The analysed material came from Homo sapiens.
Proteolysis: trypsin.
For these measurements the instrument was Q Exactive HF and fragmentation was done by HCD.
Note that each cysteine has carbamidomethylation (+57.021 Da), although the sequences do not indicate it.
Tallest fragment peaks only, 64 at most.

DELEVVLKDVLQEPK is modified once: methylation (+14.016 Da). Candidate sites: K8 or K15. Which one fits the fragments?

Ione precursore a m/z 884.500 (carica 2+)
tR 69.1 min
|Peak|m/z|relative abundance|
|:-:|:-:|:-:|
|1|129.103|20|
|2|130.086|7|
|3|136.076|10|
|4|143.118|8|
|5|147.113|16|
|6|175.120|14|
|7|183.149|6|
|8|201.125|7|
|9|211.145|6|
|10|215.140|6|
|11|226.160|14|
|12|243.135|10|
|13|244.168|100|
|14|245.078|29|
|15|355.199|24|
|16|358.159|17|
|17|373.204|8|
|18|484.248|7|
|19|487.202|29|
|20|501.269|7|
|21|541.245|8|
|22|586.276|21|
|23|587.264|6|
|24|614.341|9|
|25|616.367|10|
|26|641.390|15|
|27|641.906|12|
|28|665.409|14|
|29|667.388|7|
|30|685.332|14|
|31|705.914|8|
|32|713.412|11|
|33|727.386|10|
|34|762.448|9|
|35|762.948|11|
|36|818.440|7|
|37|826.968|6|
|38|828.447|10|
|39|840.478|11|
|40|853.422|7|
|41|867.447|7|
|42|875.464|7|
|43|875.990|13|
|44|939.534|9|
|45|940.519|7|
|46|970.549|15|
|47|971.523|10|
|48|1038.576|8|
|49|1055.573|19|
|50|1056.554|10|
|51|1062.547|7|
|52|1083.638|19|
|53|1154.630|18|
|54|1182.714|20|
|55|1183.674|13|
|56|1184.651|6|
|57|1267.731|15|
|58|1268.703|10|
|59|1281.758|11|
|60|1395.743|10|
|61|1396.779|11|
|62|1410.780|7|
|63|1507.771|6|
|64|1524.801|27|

The evidence from y2 at 244.168, b9 at 1055.573 and b13 at 1524.801 fits K8 and not K15. Position of the modification: K8. Written out: DELEVVLK[+14.0157]DVLQEPK.

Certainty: probable, 90%
Ions assigned:
147.113  y1
244.168  y2
373.204  y3
501.269  y4
614.341  y5
713.412  y6
828.447  y7
970.549  y8
1083.638  y9
1182.714  y10
1281.758  y11
641.390  y11++
705.914  y12++
762.448  y13++
826.968  y14++
245.078  b2
358.159  b3
487.202  b4
586.276  b5
685.332  b6
940.519  b8
1055.573  b9
1154.630  b10
1267.731  b11
1524.801  b13
129.103  y1-H2O
130.086  y1-NH3
355.199  y3-H2O
484.248  y4-NH3
1507.771  b13-NH3
875.990  precursor-NH3++
215.140  EL-CO internal
243.135  EL internal
762.948  y13++ isotope